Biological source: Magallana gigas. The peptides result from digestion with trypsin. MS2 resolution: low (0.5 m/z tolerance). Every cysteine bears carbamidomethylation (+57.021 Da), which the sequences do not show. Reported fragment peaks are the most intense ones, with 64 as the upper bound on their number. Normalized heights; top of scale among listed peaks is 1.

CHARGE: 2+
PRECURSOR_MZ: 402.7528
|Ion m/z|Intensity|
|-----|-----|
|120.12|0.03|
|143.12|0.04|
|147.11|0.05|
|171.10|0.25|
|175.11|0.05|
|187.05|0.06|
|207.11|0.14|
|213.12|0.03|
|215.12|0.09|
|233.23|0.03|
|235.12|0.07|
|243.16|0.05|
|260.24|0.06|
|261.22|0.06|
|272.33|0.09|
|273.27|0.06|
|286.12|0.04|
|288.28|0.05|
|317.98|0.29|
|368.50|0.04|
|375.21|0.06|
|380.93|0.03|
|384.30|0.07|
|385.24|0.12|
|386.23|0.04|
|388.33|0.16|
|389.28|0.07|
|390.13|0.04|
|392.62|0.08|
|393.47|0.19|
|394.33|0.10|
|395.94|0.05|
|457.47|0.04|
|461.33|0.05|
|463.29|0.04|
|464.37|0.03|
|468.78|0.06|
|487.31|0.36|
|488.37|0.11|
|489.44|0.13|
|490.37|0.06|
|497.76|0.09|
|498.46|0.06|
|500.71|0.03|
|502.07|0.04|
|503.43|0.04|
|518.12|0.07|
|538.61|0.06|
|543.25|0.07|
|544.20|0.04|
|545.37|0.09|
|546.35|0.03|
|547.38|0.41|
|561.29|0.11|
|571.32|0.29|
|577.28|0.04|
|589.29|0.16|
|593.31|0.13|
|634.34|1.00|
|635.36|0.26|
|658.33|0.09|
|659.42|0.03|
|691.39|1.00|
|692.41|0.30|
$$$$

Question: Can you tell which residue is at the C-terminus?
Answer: Lysine [K].

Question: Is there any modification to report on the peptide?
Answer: Modifications to report: none.

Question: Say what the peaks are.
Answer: y(1) +K (147.11), y(2) +I (260.24), y(3) +Q (388.33), y(4) +V (487.31), y(5) +F (634.34), y(6) +G (691.39), b(2) +IG (171.10), b(5) +FVQ (545.37), b(6) +I (658.33), y(2)-NH3 (243.16), a(2) (143.12), y(5)(2+) or b(3) (317.98), imm. F (120.12), y(4) iso1 (488.37), b(5) iso1 (546.35), y(5) iso1 (635.36), b(6) iso1 (659.42), y(6) iso1 (692.41)

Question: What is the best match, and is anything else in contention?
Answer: IGFVQIK (confidence 0.99)

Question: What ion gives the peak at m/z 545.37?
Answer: The ion b(5) gives the peak at m/z 545.37; it corresponds to the first 5 residues (IGFVQ), charge 1+.

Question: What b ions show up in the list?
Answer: b2, b5 and b6.

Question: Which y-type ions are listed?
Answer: y1, y2, y3, y4, y5 and y6.

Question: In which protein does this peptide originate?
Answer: Uncharacterized protein (A0A8W8MKV8), residues 182 to 188; number of other genes with the same peptide: 4.